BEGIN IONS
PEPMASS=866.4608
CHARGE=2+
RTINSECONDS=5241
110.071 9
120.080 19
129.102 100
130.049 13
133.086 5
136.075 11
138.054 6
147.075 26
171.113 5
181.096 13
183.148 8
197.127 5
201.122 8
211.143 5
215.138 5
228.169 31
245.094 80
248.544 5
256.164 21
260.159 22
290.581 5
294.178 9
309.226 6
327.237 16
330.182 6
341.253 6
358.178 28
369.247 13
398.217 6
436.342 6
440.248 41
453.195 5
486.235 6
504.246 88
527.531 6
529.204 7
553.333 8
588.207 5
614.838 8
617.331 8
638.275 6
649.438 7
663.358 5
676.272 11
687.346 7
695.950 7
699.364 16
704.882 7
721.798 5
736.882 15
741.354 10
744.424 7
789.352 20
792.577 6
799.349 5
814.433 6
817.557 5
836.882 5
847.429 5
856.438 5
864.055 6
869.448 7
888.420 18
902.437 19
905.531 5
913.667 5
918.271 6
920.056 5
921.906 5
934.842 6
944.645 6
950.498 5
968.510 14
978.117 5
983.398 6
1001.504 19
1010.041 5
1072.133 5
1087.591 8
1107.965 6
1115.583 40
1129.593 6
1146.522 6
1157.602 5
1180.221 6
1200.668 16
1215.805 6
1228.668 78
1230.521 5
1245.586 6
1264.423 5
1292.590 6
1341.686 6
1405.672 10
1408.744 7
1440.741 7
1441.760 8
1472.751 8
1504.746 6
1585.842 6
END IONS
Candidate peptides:
1. VKVLDFEHFLPM[Oxidation]LQ [99%]
PTMs: oxidation on M12
Calculated monoisotopic mass: 1730.9066 Da
Mass error: +0.3 ppm
Matched intensity: 47%
Bonds covered: 9 of 13
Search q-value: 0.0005
Protein match: Myosin light polypeptide 6 (MYL6, P60660)
Residues: 62-75
Measured neutral mass: 1730.907 Da
Fragment ions:
110.071 → Imm-H
120.080 → Imm-F
130.049 → y1-NH3+
147.075 → y1+
211.143 → b2-NH3+
228.169 → b2+
260.159 → y2+
309.226 → b3-H2O+
327.237 → b3+
341.253 → int(KVL)
358.178 → int(LPM[Oxidation])
398.217 → int(HFL)
440.248 → y4-CH4SO+
486.235 → y4-H2O+
504.246 → y4+
529.204 → int(DFEH)
553.333 → y5-CH4SO+
614.838 → b10++
617.331 → y5+
663.358 → b11++
736.882 → b12++
814.433 → b7-NH3+
950.498 → b8-H2O+
968.510 → b8+
1087.591 → a9+
1115.583 → b9+
1200.668 → a10+
1228.668 → b10+
1292.590 → y10+
1405.672 → y11+
1440.741 → y12-CH4SO+
1472.751 → b12+
1504.746 → y12+
1585.842 → b13+

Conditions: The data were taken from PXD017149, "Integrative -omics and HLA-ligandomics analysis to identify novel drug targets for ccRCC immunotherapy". This sample is of Homo sapiens origin. The sample: material: tumor tissue; clinical group: clear cell renal cell carcinoma; extract: HLA class II peptides (Tü39 and L243 immunoprecipitation). The workflow contained no protease digestion step. Instrument used: LTQ Orbitrap. Fragmentation used: HCD.